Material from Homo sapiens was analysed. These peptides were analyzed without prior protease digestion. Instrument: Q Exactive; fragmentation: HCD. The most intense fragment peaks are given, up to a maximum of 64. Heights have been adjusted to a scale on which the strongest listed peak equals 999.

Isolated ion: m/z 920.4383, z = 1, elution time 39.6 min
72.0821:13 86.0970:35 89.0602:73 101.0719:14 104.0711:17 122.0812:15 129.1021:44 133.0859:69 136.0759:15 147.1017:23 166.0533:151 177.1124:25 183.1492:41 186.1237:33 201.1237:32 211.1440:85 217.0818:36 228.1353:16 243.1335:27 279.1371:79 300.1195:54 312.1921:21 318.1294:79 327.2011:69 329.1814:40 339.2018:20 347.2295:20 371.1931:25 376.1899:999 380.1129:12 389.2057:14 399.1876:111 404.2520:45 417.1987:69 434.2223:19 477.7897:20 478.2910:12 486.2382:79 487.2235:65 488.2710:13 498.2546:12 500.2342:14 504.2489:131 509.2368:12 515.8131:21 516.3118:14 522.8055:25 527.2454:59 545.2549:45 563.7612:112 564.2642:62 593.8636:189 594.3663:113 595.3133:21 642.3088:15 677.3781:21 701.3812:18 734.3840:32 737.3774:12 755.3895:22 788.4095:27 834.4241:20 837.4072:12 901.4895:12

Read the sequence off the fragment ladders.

The 1+ precursor ion, m/z 920.4383, has neutral mass 919.431 Da.

With water plus a proton (19.018) as the starting point, the y ladder from the C-terminus reads:
y1 166.0533: +147.0355 = M(+15.99)
y2 279.1371: +113.0838 = L/I
y3 376.1899: +97.0528 = P
y4 504.2489: +128.0590 = Q
What is left from the last y ion to MH+: 416.19 = an unassigned stretch

The b series is read from the N-terminus and starts from a proton (1.007):
b2 217.0818: +216.0745 = a gap that could be C + L/I, or D + T, or E + S
b3 318.1294: +101.0476 = T
b4 417.1987: +99.0693 = V
b5 545.2549: +128.0562 = Q
b6 642.3088: +97.0539 = P
b7 755.3895: +113.0807 = L/I
What remains between the final b ion and the whole peptide (MH+, less water)? 147.04 = M(+15.99)

These steps get as far as <216.0745>TVQPLM(+15.99), leaving the gaps open. Each L may be isoleucine.

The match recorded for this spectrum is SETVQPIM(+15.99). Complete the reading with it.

The gap of 216.0745 is SE, calculated 216.075.
Its calculated mass is 919.432 Da, and the precursor gives 919.431.

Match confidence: 0.99
Fragment matches:
| m/z | ion |
|---|---|
| 166.05 | y1 |
| 279.14 | y2 |
| 376.19 | y3 |
| 504.25 | y4 |
| 217.08 | b2 |
| 318.13 | b3 |
| 417.20 | b4 |
| 545.25 | b5 |
| 642.31 | b6 |
| 755.39 | b7 |
| 312.19 | y3-CH4SO |
| 486.24 | y4-H2O |
| 487.22 | y4-NH3 |
| 399.19 | b4-H2O |
| 527.25 | b5-H2O |
| 737.38 | b7-H2O |
| 389.21 | a4 |
| 183.15 | internal PI-CO |
| 201.12 | internal TV |
| 211.14 | internal PI |
| 228.14 | internal VQ |
| 329.18 | internal TVQ |
| 339.20 | internal QPI |
| 72.08 | imm V |
| 86.10 | imm L/I |
| 101.07 | imm Q |